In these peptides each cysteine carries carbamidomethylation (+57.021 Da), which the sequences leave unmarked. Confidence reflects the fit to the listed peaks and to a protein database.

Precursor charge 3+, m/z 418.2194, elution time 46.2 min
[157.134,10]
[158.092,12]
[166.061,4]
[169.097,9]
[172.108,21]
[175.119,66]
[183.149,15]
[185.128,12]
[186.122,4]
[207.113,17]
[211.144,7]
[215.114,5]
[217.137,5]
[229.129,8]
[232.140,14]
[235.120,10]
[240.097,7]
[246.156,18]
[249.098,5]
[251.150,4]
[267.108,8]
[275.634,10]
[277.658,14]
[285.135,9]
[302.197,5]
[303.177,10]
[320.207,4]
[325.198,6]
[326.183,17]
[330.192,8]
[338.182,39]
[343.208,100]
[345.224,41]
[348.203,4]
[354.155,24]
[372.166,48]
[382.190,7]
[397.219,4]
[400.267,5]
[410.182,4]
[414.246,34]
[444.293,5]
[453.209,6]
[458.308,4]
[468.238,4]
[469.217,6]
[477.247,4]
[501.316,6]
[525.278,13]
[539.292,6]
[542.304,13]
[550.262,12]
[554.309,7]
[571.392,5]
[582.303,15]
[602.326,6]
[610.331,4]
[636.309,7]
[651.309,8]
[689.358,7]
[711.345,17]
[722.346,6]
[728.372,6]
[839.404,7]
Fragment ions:
* 175.12 = y1
* 246.16 = y2
* 343.21 = y3
* 172.11 = y3²⁺
* 414.25 = y4
* 542.30 = y5
* 372.17 = b3
* 469.22 = b4
* 582.30 = b5
* 711.35 = b6
* 839.40 = b7
* 158.09 = y1-NH3
* 229.13 = y2-NH3
* 325.20 = y3-H2O
* 326.18 = y3-NH3
* 397.22 = y4-NH3
* 525.28 = y5-NH3
* 354.16 = b3-H2O
* 207.11 = a2
* 554.31 = a5
* 169.10 = AP internal
* 183.15 = PI-CO internal
* 211.14 = PI internal
* 235.12 = HP internal
* 285.14 = FH internal
* 348.20 = HPI internal
* 477.25 = HPIE internal
Likeliest peptide: SFHPIEQAPAR [confident, 99%]
Formula: C56H85N17O16 | Calculated mass: 1251.6360 Da | Precursor error: +0.3 ppm | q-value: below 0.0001 | Measured neutral mass: 1251.636 Da | Residues the ladder does not order: S1-H3

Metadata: The study covers Alteromonas macleodii and Ruegeria pomeroyi DSS-3. The sample: strain: DSS-3; material: cells; medium: glucose + acetate. Cleavage enzyme: trypsin. Instrument | Orbitrap Fusion.